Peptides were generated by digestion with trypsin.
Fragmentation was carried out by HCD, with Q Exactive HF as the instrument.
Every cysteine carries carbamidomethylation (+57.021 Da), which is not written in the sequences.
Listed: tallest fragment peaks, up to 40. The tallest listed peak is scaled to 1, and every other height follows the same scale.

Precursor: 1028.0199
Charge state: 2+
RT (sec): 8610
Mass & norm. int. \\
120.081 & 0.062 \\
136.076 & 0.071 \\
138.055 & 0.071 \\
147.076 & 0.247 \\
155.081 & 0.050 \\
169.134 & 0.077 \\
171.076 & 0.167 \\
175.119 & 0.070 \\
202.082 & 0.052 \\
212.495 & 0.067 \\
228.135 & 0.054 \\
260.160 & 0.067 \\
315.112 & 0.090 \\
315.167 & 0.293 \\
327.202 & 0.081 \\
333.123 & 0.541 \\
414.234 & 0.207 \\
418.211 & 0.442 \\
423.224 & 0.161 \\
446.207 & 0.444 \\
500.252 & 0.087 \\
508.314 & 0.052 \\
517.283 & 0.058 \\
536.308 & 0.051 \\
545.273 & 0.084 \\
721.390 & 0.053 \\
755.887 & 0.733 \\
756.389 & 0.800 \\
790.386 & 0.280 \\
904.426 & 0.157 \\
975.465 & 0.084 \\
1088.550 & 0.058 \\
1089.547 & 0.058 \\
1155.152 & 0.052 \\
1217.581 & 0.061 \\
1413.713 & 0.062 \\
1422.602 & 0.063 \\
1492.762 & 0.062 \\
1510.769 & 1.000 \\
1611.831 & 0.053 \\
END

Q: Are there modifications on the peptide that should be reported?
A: No modifications to list.

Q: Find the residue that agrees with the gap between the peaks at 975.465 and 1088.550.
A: gap=113.085; residue=leucine or isoleucine (L/I); residue mass=113.084

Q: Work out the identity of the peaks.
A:
* 1510.769 = y13
* 756.389 = y13²⁺ isotope
* 755.887 = y13²⁺
* 333.123 = b3
* 446.207 = b4
* 418.211 = a4
* 315.167 = internal-SNL
* 790.386 = y6
* 414.234 = internal-SNLV
* 423.224 = internal-PPVE
* 904.426 = y7
* 315.112 = b3-H2O
* 545.273 = b5
* 975.465 = y8
* 327.202 = internal-NLV
* 175.119 = y1
* 120.081 = Imm-F
* 1413.713 = y12
* 1492.762 = y13-H2O
* 1217.581 = y10
* 1089.547 = y9 isotope
* 517.283 = a5
* 1088.550 = y9
* 228.135 = internal-NL
* 202.082 = internal-SN
* 536.308 = internal-PPVEL

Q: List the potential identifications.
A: MSNLVPPVELANPENQFR - 99%

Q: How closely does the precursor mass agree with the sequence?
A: The theoretical m/z is 1028.0200, which gives an error of -0.1 ppm.

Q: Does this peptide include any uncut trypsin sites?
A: It has none.